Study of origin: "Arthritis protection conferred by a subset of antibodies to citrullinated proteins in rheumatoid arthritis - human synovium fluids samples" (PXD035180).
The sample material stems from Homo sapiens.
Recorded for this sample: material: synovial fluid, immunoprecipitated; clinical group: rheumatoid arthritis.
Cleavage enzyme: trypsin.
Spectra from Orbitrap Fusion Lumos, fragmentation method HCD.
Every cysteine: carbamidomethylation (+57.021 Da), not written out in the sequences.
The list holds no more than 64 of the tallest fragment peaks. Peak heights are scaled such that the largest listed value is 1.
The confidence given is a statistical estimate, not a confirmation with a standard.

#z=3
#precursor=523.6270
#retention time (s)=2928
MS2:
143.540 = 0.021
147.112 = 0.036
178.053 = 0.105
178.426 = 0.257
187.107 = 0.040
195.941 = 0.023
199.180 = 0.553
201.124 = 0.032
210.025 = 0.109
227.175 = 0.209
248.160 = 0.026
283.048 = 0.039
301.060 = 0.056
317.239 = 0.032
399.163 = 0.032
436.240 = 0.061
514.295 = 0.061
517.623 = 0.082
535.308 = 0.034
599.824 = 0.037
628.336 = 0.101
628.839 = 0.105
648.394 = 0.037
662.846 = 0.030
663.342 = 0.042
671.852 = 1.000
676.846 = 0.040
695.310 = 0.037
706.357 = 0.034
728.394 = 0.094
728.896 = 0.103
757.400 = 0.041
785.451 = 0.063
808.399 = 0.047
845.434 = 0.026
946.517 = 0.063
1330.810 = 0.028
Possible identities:
1) LLSGGNT(fo)LHLVSTTK, 0.85
Modified residues: formylation on T7; Molecular formula: C68H117N19O23; Precursor error: +1.4 ppm; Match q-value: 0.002; Protein's organism: Homo sapiens
Peak assignments: 147.112 = y1, 248.160 = y2, 436.240 = y4, 535.308 = y5, 648.394 = y6, 785.451 = y7, 514.295 = y9^2, 599.824 = y11^2, 628.336 = y12^2, 671.852 = y13^2, 728.394 = y14^2, 227.175 = b2, 662.846 = y13-18^2, 663.342 = y13-17^2, 199.180 = a2, 517.623 = p-18^3, 187.107 = internal VS, 201.124 = internal LS, 628.839 = y12^2 M+1, 728.896 = y14^2 M+1